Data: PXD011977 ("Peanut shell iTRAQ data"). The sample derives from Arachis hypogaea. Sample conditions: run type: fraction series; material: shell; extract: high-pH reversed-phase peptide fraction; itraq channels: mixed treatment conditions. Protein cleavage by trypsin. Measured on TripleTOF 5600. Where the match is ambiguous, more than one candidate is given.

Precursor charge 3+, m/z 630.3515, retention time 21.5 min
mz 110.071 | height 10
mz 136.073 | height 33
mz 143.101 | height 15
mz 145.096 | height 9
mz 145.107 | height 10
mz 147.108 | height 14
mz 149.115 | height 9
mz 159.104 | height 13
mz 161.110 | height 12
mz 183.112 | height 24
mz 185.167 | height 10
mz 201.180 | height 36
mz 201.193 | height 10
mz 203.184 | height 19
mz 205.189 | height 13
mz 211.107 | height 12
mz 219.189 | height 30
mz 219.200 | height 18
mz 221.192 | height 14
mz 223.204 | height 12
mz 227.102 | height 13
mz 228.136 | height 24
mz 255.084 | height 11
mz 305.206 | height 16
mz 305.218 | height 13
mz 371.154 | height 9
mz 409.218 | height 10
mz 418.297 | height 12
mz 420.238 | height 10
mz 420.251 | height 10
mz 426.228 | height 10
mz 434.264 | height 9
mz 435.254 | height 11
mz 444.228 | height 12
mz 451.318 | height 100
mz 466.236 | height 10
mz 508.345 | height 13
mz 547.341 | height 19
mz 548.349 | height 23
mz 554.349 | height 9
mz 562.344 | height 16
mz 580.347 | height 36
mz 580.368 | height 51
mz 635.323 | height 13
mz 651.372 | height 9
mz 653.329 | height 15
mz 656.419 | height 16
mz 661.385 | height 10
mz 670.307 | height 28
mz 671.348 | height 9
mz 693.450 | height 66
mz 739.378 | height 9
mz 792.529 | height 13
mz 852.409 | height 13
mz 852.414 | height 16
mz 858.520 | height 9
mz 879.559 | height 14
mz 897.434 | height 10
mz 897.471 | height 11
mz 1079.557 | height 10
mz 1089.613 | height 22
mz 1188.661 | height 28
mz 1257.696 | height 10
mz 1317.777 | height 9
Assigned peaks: y1 +K(itraq8) 451.318, y2 +E 580.368, y3 +L 693.450, y4 +V 792.529, y5 +S 879.559, b2 +IN 228.136, b4 +PT 426.228, b7 +TSG 671.348, b9 +PE 897.434, y2-H2O 562.344, b2-NH3 211.107, b4-NH3 409.218, b7-H2O 653.329, b11-H2O 1079.557, intact tag 305.218
Top candidate: INPTTSGPEISVLEK(itraq8) (prob. 99%)
Modified residues: an iTRAQ 8-plex tag on K15
Molecular formula: C76[13C]7H141N20[15N]O28
Monoisotopic mass: 1888.0460 Da
Precursor error: -7.1 ppm
Bond coverage: 9 of 14
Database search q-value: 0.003
Precursor neutral mass: 1888.033 Da